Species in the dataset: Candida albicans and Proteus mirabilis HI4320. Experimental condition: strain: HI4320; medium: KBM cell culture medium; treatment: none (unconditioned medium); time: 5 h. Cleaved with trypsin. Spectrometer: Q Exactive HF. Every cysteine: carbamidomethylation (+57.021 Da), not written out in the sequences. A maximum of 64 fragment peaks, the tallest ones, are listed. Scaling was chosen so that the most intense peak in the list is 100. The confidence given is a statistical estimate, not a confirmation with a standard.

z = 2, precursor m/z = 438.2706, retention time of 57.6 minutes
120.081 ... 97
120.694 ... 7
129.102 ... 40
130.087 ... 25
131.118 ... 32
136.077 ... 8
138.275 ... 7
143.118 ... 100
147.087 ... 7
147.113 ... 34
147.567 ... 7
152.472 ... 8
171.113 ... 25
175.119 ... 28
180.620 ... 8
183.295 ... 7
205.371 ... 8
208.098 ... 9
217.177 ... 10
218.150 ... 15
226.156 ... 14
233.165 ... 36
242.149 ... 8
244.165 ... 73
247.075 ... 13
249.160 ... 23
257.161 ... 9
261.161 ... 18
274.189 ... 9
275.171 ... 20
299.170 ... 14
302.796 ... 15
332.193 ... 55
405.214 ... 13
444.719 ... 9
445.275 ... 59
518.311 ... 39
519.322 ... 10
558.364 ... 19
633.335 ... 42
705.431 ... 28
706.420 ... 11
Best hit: AVFLIGGAK (confidence 0.99)
Theoretical neutral mass: 874.5276 Da
Precursor mass error: -1.1 ppm
Intensity explained: 58%
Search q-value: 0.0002
Protein match: Tol-Pal system protein TolR (tolR, B4ESS2)
Protein's organism: Proteus mirabilis
Measured neutral mass: 874.527 Da
Annotated peaks:
120.081 ... 97 [immonium F]
120.694 ... 7 [none]
129.102 ... 40 [y1-H2O]
130.087 ... 25 [y1-NH3]
131.118 ... 32 [none]
136.077 ... 8 [none]
138.275 ... 7 [none]
143.118 ... 100 [a2]
147.087 ... 7 [none]
147.113 ... 34 [y1]
147.567 ... 7 [none]
152.472 ... 8 [none]
171.113 ... 25 [b2]
175.119 ... 28 [none]
180.620 ... 8 [none]
183.295 ... 7 [none]
205.371 ... 8 [none]
208.098 ... 9 [none]
217.177 ... 10 [none]
218.150 ... 15 [y2]
226.156 ... 14 [none]
233.165 ... 36 [FL-CO internal]
242.149 ... 8 [none]
244.165 ... 73 [none]
247.075 ... 13 [none]
249.160 ... 23 [none]
257.161 ... 9 [y3-H2O]
261.161 ... 18 [FL internal]
274.189 ... 9 [none]
275.171 ... 20 [y3]
299.170 ... 14 [IGGA internal]
302.796 ... 15 [none]
332.193 ... 55 [y4]
405.214 ... 13 [none]
444.719 ... 9 [none]
445.275 ... 59 [y5]
518.311 ... 39 [none]
519.322 ... 10 [none]
558.364 ... 19 [y6]
633.335 ... 42 [none]
705.431 ... 28 [y7]
706.420 ... 11 [none]